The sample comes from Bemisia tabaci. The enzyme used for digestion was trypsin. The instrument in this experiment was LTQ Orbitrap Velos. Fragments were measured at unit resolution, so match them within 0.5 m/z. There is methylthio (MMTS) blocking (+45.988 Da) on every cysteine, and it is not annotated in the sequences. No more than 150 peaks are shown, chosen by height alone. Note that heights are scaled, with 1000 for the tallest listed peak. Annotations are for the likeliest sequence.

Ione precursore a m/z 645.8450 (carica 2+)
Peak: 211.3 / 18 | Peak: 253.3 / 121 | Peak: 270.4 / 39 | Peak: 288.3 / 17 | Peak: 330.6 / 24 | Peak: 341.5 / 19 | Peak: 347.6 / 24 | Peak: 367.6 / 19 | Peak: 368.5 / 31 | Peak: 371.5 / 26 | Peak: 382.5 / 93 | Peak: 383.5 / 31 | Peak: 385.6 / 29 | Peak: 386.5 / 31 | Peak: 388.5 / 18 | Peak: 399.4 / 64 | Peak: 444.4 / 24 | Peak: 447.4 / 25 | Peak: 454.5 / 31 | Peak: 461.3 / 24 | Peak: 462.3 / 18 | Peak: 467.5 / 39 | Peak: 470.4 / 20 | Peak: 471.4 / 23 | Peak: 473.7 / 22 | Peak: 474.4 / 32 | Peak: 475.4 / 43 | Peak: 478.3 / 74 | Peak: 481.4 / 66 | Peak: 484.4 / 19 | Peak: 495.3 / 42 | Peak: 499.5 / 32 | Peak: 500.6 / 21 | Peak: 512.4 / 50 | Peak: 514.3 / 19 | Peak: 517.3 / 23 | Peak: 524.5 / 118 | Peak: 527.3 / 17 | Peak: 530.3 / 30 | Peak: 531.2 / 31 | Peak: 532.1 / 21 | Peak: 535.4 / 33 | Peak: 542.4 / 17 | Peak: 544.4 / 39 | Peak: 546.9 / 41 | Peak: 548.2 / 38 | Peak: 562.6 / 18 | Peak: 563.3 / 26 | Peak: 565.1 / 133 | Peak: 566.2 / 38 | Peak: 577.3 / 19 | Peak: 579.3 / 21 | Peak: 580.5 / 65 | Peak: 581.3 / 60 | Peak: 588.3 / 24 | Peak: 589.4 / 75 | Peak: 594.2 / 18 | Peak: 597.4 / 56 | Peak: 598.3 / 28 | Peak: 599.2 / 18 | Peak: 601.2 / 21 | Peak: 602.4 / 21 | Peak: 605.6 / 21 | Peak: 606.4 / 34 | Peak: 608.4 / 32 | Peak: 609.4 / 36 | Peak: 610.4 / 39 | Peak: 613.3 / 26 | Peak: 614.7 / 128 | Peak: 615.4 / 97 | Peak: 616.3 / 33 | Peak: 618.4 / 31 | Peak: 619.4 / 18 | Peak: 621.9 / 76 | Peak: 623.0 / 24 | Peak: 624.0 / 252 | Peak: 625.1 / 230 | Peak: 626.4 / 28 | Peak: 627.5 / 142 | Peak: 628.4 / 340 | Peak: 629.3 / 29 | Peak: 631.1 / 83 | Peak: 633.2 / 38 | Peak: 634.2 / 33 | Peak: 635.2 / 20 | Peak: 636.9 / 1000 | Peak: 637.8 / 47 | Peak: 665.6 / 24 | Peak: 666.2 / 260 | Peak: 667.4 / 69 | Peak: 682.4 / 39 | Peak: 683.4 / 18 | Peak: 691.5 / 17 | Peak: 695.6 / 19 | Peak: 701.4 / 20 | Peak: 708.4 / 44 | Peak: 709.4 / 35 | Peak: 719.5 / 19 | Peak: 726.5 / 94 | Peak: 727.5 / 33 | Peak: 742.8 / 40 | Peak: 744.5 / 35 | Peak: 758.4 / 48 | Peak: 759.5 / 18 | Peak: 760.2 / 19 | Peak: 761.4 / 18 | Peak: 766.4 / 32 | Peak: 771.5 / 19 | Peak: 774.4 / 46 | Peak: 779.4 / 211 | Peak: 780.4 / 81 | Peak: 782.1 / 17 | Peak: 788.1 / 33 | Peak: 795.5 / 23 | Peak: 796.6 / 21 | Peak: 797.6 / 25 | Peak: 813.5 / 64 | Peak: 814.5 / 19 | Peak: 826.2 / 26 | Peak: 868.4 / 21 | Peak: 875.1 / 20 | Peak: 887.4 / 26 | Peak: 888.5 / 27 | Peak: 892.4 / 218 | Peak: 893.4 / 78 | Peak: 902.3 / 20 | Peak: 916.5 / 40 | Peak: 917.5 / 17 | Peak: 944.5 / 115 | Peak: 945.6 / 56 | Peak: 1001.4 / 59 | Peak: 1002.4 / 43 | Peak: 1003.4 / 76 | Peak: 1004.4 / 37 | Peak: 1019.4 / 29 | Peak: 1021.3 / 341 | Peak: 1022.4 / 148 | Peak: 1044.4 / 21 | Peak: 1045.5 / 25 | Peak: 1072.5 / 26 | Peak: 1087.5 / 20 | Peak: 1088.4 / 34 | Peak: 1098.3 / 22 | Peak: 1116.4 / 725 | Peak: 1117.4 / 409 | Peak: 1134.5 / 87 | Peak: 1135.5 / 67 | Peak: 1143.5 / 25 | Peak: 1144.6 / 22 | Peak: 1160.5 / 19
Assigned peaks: y4 = 478.3, y5 +S = 565.1, y6 +T = 666.2, y7 +L = 779.4, y8 +L = 892.4, y9 +E = 1021.3, b4 = 512.4, b6 +LT = 726.5, b7 +S = 813.5, b8 +M = 944.5, b9 +G = 1001.4, b10 +D = 1116.4, y9-H2O = 1003.4, b2-NH3 = 253.3, b6-H2O = 708.4, b7-H2O = 795.5, p-H2O^2 = 636.9, y5+i = 566.2, y6+i = 667.4, b6+i = 727.5, y7+i = 780.4, b7+i = 814.5, y8+i = 893.4, b8+i = 945.6, b9+i = 1002.4, y9+i = 1022.4, b10+i = 1117.4
Shortlist:
- LRELLTSMGDR	almost certain
Mods: none | Calculated monoisotopic mass: 1289.6762 Da | Error: -0.6 ppm | Matched intensity: 48% | Bond coverage: 9 of 10 | From protein: EF-hand domain-containing protein (BEMITA_LOCUS3153, A0A9P0A4A9) | Species: Bemisia tabaci | Observed mass: 1289.675 Da | Order taken from the database: L1-R2